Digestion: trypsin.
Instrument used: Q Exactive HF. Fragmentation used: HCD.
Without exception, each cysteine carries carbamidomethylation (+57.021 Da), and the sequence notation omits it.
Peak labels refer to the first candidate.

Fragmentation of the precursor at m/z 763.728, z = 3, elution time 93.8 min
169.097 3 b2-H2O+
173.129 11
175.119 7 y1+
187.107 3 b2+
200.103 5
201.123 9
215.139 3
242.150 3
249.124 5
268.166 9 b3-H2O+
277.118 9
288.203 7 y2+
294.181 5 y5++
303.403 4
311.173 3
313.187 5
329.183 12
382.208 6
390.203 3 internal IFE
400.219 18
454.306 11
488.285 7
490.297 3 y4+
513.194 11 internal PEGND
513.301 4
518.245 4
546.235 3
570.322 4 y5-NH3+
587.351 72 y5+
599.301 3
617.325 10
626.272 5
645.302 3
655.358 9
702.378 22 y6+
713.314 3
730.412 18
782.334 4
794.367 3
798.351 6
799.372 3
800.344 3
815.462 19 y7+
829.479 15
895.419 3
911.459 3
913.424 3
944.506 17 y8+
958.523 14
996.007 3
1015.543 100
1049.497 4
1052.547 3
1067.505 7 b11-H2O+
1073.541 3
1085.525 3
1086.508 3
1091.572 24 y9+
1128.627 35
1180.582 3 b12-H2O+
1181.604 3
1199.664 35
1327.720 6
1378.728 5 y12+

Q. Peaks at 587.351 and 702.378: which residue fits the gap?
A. The spacing of 115.027 matches aspartate (D), whose residue mass is 115.027.

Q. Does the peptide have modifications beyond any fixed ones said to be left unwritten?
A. No, none to report.

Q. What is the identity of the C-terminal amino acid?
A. R, arginine.

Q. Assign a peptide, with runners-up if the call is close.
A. VSVPEGNDISSIFELDPTTLR
Match confidence: 99%

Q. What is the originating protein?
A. Inositol 1,4,5-trisphosphate-gated calcium channel ITPR1 (ITPR1, Q14643), residues 356 to 376.

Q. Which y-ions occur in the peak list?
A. y1, y2, y4, y5, y6, y7, y8, y9 and y12.

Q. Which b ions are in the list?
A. b2.